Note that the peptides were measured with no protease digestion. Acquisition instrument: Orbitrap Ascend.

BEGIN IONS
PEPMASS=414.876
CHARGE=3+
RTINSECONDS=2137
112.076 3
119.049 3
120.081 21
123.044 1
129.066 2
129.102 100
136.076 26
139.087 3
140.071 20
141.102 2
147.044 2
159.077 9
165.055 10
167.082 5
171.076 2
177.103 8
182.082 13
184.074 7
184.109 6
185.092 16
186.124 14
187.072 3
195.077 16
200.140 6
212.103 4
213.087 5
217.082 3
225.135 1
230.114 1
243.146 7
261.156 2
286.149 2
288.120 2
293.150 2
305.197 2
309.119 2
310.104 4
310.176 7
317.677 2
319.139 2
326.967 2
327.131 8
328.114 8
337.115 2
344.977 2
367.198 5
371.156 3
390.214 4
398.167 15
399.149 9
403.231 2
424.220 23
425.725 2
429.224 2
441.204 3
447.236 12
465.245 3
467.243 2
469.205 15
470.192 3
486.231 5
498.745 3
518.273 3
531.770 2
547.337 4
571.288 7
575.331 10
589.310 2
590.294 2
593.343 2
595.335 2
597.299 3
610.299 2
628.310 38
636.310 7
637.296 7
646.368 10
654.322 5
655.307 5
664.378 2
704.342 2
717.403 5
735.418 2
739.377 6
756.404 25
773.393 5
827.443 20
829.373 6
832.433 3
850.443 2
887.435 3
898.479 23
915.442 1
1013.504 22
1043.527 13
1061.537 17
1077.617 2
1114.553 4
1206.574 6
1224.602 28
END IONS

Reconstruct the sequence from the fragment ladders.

The precursor appears at m/z 414.876 with charge 3+; its neutral mass is 1241.606 Da.

y ladder (C-terminus first), start = water + proton (19.018):
y1 182.082: +163.064 = Y
y2 310.176: +128.094 = K
y3 367.198: +57.022 = G
y4 424.220: +57.022 = G
y5 571.288: +147.068 = F
y6 628.310: +57.022 = G
y7 756.404: +128.094 = K
y8 827.443: +71.039 = A
y9 898.479: +71.036 = A
y10 1013.504: +115.025 = D
y11 1114.553: +101.049 = T
The gap from the last y ion to the whole peptide (MH+) is 128.06, which corresponds to Q

The b series goes from the N-terminus, and its starting value is a proton (1.007):
b2 230.114: +229.107 = a gap that could be Q + T
b 1061.537: +831.423 = a stretch of undetermined residues
Spacing between the final b ion and MH+ minus water: 163.07 = Y

The matching sequence is QTDAAKGFGGKY, which has a calculated mass of 1241.604 Da.

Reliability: very strong
Matched peaks: 120.08 Imm-F, 136.08 Imm-Y, 159.08 internal DA-CO, 182.08 y1, 186.12 internal KG, 187.07 internal DA, 200.14 internal AK, 212.10 b2-H2O, 213.09 b2-NH3, 217.08 internal TD, 230.11 b2, 243.15 internal GGK, 286.15 y5++, 288.12 internal TDA, 293.15 y2-NH3, 310.18 y2, 319.14 internal GFGG, 327.13 b3-H2O, 328.11 b3-NH3, 367.20 y3, 390.21 internal KGFG, 398.17 b4-H2O, 399.15 b4-NH3, 424.22 y4, 469.21 b5-H2O, 470.19 b5-NH3, 498.75 y10-NH3++, 571.29 y5, 597.30 b6-H2O, 628.31 y6, 654.32 b7-H2O, 655.31 b7-NH3, 739.38 y7-NH3, 756.40 y7, 827.44 y8, 898.48 y9, 915.44 b10-H2O, 1013.50 y10, 1043.53 b11-H2O, 1061.54 b11, 1114.55 y11